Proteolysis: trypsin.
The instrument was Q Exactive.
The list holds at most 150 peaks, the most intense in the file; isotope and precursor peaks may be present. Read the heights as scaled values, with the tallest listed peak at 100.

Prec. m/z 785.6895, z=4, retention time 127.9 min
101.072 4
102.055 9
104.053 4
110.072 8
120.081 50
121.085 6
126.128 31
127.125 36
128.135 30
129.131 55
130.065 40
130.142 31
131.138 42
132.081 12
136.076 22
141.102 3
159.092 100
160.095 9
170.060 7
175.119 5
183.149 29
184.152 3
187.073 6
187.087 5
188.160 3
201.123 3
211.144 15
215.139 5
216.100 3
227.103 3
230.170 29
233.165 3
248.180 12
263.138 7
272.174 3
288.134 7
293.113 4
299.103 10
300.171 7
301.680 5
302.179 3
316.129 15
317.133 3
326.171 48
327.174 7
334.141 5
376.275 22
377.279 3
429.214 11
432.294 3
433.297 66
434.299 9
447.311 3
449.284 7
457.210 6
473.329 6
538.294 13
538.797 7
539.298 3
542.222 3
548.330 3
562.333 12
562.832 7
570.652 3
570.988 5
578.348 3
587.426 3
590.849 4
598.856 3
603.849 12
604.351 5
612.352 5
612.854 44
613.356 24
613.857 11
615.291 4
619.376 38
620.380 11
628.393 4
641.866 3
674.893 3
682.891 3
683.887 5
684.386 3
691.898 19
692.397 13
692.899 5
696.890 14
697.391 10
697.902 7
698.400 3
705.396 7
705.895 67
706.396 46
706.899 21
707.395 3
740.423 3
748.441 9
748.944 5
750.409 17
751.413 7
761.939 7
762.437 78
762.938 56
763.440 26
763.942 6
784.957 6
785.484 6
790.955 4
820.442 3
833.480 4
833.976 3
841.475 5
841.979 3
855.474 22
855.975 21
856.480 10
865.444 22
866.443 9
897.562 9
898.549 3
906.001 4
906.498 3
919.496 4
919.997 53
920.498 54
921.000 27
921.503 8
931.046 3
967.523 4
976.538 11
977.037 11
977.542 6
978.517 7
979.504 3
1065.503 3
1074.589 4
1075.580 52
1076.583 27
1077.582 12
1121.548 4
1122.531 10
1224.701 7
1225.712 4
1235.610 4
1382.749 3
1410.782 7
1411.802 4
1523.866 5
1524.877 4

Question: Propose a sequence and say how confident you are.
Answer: [+229.1629]-K[+229.1629]YFPETWIWELIPLDMWGK[+229.1629] (confidence 99%)

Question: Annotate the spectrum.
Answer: y_1 376.275, y_2 433.297, y_3 619.376, y_4 750.409, y_5 865.444, y_7 1075.580, y_7++ 538.294, b_1 587.426, b_3 897.562, b_3++ 449.284, b_5++ 562.333, b_6 1224.701, b_6++ 612.854, b_7 1410.782, b_7++ 705.895, b_8 1523.866, b_8++ 762.437, b_9++ 855.474, b_10++ 919.997, b_11++ 976.538, y_3-NH3++ 301.680, b_6-H2O++ 603.849, b_7-H2O++ 696.890, int. IP-CO 183.149, int. IP 211.144, int. PE 227.103, int. WI-CO 272.174, int. TW 288.134, int. WI 300.171, int. WE 316.129, int. PLD 326.171, int. IWE 429.214, int. PLDM 457.210, int. WIWE 615.291, imm E 102.055, imm M 104.053, imm F 120.081, imm Y 136.076, imm W 159.092, whole tag 230.170, reporter 126.128, reporter 127.125, reporter 128.135, reporter 129.131, reporter 130.142, reporter 131.138, imm F 13C 121.085, imm W 13C 160.095, int. IP-CO 13C 184.152, y_3-NH3++ 13C 302.179, int. WE 13C 317.133, int. PLD 13C 327.174, y_1 13C 377.279, y_2 13C 434.299, y_7++ 13C 538.797, y_7++ 13C2 539.298, b_5++ 13C 562.832, b_6-H2O++ 13C 604.351, b_6++ 13C 613.356, b_6++ 13C2 613.857, y_3 13C 620.380, b_7-H2O++ 13C 697.391, b_7++ 13C 706.396, b_7++ 13C2 706.899, b_7++ 13C3 707.395, y_4 13C 751.413, b_8++ 13C 762.938, b_8++ 13C2 763.440, b_8++ 13C3 763.942, b_9++ 13C 855.975, b_9++ 13C2 856.480, y_5 13C 866.443, b_10++ 13C 920.498, b_10++ 13C2 921.000, b_10++ 13C3 921.503, b_11++ 13C 977.037, b_11++ 13C2 977.542, y_7 13C 1076.583, y_7 13C2 1077.582, b_6 13C 1225.712, b_8 13C 1524.877

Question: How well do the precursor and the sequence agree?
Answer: +2.0 ppm, based on a calculated m/z of 785.6879.

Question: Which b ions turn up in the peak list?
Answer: b1, b3, b5, b6, b7, b8, b9, b10 and b11.

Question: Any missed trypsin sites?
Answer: 1 missed: after K1.

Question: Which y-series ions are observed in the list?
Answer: y1, y2, y3, y4, y5 and y7.